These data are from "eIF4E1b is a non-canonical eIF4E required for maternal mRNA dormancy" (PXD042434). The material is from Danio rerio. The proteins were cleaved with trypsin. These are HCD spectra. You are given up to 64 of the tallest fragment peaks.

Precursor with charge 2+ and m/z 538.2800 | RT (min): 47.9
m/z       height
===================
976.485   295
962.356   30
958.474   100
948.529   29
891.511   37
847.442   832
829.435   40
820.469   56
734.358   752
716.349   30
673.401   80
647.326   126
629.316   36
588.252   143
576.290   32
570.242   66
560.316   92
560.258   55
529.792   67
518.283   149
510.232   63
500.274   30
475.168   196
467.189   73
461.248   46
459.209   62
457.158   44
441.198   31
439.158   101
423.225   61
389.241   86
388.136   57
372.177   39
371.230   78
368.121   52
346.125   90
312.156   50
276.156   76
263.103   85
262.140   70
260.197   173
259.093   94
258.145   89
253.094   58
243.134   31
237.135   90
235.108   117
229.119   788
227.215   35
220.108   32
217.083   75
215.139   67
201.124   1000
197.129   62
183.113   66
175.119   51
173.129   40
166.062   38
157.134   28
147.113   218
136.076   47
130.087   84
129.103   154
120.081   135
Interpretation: VEISEEELK (0.99)
Modified residues: none; Intensity explained: 71%; Cleavages seen: 8 of 8; Protein match: X-ray repair cross-complementing protein 6 isoform X1 (xrcc6, A0AC58GUY6); Observed mass: 1074.545 Da
Annotation:
147.113,y1
260.197,y2
389.241,y3
518.283,y4
647.326,y5
734.358,y6
847.442,y7
976.485,y8
229.119,b2
129.103,y1-H2O
130.087,y1-NH3
371.230,y3-H2O
500.274,y4-H2O
629.316,y5-H2O
716.349,y6-H2O
829.435,y7-H2O
958.474,y8-H2O
201.124,a2
215.139,int(EI-CO)
217.083,int(SE)
243.134,int(EI)
259.093,int(EE)
346.125,int(SEE)
372.177,int(EEL)
388.136,int(EEE)
459.209,int(EISE)
475.168,int(SEEE)
Probably co-isolated: QGAFLVNTAR (2+, m/z 538.80): y1 175.119, y4 461.248, y5 560.316, y6 673.401, y7 820.469, y8 891.511, y9 948.529